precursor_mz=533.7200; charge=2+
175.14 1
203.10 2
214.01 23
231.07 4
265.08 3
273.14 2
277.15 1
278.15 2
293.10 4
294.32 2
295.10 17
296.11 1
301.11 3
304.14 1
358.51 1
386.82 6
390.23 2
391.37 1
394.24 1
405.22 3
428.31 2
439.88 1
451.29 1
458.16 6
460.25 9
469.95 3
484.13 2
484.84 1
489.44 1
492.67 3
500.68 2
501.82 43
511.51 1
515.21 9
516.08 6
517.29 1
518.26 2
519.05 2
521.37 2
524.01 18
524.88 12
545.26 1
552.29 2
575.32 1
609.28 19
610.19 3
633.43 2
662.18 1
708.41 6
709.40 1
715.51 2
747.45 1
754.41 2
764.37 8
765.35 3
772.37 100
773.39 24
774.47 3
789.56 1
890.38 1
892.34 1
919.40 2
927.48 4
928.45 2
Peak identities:
y3 +TER: 405.22
y5 +GM(ox): 609.28
y6 +Y: 772.37
y6^2+: 386.82
y7 +M(ox): 919.40
y7^2+: 460.25
b2 +FM(ox): 295.10
b3 +Y: 458.16
b4 +G: 515.21
y6-H2O: 754.41
y5 isotope: 610.19
y6 isotope: 773.39
Interpretation: FM(ox)YGM(ox)TER
Chance of being right: 0.99
Mods: oxidation on M2 and oxidation on M5
Neutral mass: 1065.425 Da

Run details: Enzyme used for proteolysis: trypsin. Mass spectrometer: LTQ Orbitrap Velos. Fragmentation method: CID. Fragment m/z values are accurate only to about 0.5.